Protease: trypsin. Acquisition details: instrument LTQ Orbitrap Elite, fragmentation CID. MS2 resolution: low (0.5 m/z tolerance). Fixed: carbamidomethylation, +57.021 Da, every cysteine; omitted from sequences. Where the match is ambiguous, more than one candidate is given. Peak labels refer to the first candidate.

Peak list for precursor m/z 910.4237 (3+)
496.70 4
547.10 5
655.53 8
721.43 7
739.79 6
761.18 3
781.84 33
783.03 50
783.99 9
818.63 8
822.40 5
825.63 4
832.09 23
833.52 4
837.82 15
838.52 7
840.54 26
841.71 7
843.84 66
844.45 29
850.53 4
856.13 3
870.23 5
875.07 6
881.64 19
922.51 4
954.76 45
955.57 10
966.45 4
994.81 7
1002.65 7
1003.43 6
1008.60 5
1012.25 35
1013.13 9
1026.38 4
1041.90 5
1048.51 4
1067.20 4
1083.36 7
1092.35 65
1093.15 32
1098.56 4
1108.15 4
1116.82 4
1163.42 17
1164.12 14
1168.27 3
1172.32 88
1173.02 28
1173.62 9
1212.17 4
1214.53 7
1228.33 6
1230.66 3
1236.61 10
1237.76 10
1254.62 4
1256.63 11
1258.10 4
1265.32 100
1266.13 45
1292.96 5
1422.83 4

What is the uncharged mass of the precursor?
Neutral mass = 3 × (m/z − 1.00728) = 2728.249 Da.

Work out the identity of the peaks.
655.53 = y6+, 783.03 = y14++, 840.54 = y15++ +D, 954.76 = y17++ +VE, 1012.25 = y18++ +D, 1092.35 = y19++ +C, 1172.32 = y20++ +C, 781.84 = y20+++, 1236.61 = y21++ +E, 1265.32 = y22++ +G, 843.84 = y22+++, 547.10 = b5+, 822.40 = b7+ +CD, 881.64 = b15++ or y23+++

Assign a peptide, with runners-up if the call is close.
#1 SLGECCDVEDSTTCFNAKGPLLKK (confident)

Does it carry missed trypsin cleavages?
2, namely after K18 and K23.

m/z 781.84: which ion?
Ion: y20+++. m/z: 781.84. Corresponds to the last 20 residues (CCDVEDSTTCFNAKGPLLKK), charge 3+.

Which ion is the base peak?
m/z 1265.32 = y22++; the last 22 residues (GECCDVEDSTTCFNAKGPLLKK), charge 2+.

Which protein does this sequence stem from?
Vitamin D-binding protein (GC, P02774), residues 371 to 394.